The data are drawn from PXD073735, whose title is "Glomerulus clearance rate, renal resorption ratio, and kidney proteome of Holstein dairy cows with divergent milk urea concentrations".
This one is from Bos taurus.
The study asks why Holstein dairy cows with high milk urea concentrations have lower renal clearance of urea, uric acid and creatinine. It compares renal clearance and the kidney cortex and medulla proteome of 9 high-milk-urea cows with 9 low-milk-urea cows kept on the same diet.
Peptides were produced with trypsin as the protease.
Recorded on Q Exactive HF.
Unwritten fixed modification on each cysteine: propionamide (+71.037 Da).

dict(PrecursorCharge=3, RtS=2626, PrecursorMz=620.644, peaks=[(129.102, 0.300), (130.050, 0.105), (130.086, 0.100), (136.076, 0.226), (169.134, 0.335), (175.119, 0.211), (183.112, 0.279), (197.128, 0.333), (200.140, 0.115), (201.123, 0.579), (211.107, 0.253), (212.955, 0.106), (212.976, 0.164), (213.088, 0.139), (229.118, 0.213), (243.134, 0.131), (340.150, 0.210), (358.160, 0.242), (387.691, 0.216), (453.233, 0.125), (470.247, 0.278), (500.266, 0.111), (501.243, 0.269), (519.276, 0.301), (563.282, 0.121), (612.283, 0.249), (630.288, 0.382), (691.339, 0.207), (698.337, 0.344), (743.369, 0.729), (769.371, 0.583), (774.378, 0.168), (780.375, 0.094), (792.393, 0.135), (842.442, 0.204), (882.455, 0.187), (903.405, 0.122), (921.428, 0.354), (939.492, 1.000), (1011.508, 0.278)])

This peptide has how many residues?
Residue count: 15.

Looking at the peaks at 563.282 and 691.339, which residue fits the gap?
The residue mass of glutamine (Q) is 128.059, which matches the gap of 128.057.

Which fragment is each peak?
- imm Y, 136.08
- int(PV-CO), 169.13
- y1, 175.12
- b2-NH3, 183.11
- int(PV), 197.13
- b2, 200.14
- int(LE), 243.13
- b7-H2O²⁺, 387.69
- y7²⁺, 470.25
- y3, 501.24
- b5, 563.28
- y4-H2O, 612.28
- y4, 630.29
- b6, 691.34
- y5, 743.37
- b7-H2O, 774.38
- b7, 792.39
- y6, 842.44
- b8, 921.43
- y7, 939.49

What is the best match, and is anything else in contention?
KAYEAQTEPVLEYYR (near certain, 99%)

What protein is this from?
GTP:AMP phosphotransferase AK3, mitochondrial (AK3, P08760), residues 174 to 188.

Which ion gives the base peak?
m/z 939.492 = y7; the last 7 residues (PVLEYYR), charge 1+.

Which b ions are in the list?
b2, b5, b6, b7 and b8.

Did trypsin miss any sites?
Yes, 1: after K1.